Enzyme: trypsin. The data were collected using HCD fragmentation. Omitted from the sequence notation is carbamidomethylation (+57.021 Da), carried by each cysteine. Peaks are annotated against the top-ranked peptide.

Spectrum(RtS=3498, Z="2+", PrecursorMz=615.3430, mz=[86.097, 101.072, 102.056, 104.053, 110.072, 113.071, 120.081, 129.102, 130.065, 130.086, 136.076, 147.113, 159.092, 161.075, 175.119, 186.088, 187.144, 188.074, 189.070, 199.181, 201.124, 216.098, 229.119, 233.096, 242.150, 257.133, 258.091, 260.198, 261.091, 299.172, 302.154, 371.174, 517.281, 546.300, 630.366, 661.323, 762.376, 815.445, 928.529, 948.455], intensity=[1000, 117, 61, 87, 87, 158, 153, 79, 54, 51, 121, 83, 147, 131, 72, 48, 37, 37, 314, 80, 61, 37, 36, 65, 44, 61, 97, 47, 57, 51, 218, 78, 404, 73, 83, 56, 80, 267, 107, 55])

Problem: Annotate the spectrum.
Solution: immonium L/I (86.097); immonium Q (101.072); immonium M (104.053); y1-18 (129.102); y1-17 (130.086); y1 (147.113); a2 (161.075); internal GQ (186.088); b2 (189.070); internal PC (258.091); y2 (260.198); internal LGQ (299.172); b3 (302.154); internal LPC (371.174); y4 (517.281); y5 (630.366); y7 (815.445); y8 (928.529)

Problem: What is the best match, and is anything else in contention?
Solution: GMLLGQLPCLK
Match probability: 0.99
Could also be: none close
Apparently also in the isolation window: LQSQVTLQWTDGNTVR (3+, m/z 615.99): y1 (175.119); b2 (242.150); y5 (546.300); y6 (661.323); y7 (762.376); y8 (948.455)